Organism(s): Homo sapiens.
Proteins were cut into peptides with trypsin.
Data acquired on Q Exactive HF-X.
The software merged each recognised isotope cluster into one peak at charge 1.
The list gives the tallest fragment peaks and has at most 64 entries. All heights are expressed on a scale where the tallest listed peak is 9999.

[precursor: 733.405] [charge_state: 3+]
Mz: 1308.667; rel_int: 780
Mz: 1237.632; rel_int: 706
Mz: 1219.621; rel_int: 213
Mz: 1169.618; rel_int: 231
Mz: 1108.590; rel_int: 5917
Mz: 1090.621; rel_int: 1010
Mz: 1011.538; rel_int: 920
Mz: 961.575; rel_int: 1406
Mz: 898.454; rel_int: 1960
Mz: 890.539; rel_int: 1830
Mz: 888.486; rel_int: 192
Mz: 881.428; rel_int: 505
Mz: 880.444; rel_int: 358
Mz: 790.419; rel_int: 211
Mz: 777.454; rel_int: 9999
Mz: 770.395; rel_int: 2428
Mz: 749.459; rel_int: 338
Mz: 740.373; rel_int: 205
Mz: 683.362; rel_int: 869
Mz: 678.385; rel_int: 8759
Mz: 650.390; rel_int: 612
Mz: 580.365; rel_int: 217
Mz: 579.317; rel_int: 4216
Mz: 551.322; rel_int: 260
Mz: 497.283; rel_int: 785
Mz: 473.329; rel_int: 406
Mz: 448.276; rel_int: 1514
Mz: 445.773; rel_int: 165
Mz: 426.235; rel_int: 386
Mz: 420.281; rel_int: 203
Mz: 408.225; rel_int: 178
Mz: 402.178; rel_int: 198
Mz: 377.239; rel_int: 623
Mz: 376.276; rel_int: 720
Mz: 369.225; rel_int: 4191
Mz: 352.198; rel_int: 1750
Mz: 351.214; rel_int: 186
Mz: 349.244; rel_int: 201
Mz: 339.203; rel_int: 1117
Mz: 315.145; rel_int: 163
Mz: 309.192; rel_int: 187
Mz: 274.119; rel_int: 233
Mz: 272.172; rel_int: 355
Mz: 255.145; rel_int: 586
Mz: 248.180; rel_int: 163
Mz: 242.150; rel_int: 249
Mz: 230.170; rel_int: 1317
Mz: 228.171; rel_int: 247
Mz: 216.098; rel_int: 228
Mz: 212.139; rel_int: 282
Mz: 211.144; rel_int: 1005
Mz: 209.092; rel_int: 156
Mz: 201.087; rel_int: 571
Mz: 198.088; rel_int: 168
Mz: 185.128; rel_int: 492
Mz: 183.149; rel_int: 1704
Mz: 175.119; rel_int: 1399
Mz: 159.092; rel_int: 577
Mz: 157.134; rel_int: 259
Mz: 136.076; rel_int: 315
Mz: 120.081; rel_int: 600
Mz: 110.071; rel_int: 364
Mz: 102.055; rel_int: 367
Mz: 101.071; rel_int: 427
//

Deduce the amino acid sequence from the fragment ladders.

The precursor has m/z 733.405 and charge 3+, which gives a neutral mass of 2197.193 Da.

y ladder (C-terminus first), start = water + proton (19.018):
y1 175.119: +156.101 = R
y2 272.172: +97.053 = P
y3 369.225: +97.053 = P
y4 497.283: +128.058 = Q
y5 683.362: +186.079 = W
y6 770.395: +87.033 = S
y7 898.454: +128.059 = Q
y8 1011.538: +113.084 = L/I
y9 1108.590: +97.052 = P
y10 1237.632: +129.042 = E
y11 1308.667: +71.035 = A
How far from the last y ion to MH+? 889.53 = a stretch that the mass alone does not identify

The b series is read from the N-terminus and starts from a proton (1.007):
b1 377.239: +376.232 = F with the terminal +229.16
b2 448.276: +71.037 = A
b3 579.317: +131.041 = M
b4 678.385: +99.068 = V
b5 777.454: +99.069 = V
b6 890.539: +113.085 = L/I
b7 961.575: +71.036 = A
b8 1090.621: +129.046 = E

It matches [TMT6plex]-FAMVVIAEPLQSWQPPR, which is 2197.192 Da by calculation. Telling L from I takes more than these masses.

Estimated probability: 0.99
Fragment annotation:
- 101.071: Q immonium
- 102.055: E immonium
- 120.081: F immonium
- 157.134: internal-IA-CO
- 159.092: W immonium
- 175.119: y1
- 183.149: internal-PL-CO
- 185.128: internal-IA
- 198.088: internal-QS-H2O
- 201.087: internal-AE
- 211.144: internal-PL
- 216.098: internal-QS
- 230.170: intact tag
- 242.150: internal-LQ
- 255.145: y2-NH3
- 272.172: y2
- 274.119: internal-SW
- 315.145: internal-WQ
- 339.203: internal-PLQ
- 349.244: a1
- 351.214: y3-H2O
- 352.198: y3-NH3
- 369.225: y3
- 377.239: b1
- 402.178: internal-QSW
- 420.281: a2
- 426.235: internal-PLQS
- 448.276: b2
- 497.283: y4
- 551.322: a3
- 579.317: b3
- 650.390: a4
- 678.385: b4
- 683.362: y5
- 740.373: internal-PLQSWQ
- 749.459: a5
- 770.395: y6
- 777.454: b5
- 880.444: y7-H2O
- 881.428: y7-NH3
- 890.539: b6
- 898.454: y7
- 961.575: b7
- 1011.538: y8
- 1090.621: b8
- 1108.590: y9
- 1219.621: y10-H2O
- 1237.632: y10
- 1308.667: y11